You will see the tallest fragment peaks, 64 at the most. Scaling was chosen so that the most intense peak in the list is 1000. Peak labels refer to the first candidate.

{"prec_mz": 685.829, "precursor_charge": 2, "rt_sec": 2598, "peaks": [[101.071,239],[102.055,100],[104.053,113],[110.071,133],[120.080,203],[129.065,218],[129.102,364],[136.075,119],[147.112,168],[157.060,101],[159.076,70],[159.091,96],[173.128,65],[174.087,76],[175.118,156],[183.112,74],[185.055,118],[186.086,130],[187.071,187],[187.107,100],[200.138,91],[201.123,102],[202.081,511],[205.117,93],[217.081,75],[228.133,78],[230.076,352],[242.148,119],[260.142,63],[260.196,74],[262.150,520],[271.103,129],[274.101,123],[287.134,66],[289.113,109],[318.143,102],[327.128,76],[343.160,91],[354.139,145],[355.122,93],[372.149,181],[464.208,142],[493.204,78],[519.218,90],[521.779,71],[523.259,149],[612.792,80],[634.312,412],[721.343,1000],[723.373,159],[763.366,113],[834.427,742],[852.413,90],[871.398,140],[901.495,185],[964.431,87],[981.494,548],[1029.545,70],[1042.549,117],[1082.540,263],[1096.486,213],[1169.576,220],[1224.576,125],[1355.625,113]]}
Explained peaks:
y1 +R 175.118
y2 +S 262.150
y4 +SD 464.208
y6 +GL 634.312
y7 +S 721.343
y8 +L 834.427
y9 +F 981.494
y10 +T 1082.540
y11 +S 1169.576
b2 +SN 202.081
b3 +S 289.113
b2-NH3 185.055
b3-H2O 271.103
b4-H2O 372.149
b5-H2O 519.218
a2 174.087
int LS-CO 173.128
int LS-H2O 183.112
int LS 201.123
immonium F 120.080
Proposed peptides:
  SNSTFLSGLSDSR (prob. 99%)
Mods: none | Chemical formula: C56H91N17O23 | Calculated monoisotopic mass: 1369.6474 Da | Backbone bonds with an ion: 9 of 12 | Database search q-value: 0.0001 | Neutral mass: 1369.643 Da | Termini: one end was not made by the enzyme | Order not fixed by the main ion series: S1-N2, G8-L9, S10-D11

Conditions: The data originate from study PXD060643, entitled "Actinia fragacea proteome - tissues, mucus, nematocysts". Species sampled: Actinia fragacea. Recorded for this sample: extract: SDT buffer protein extract, trypsin digest. The protein sample was treated with trypsin for digestion. Setup: Q Exactive HF, HCD.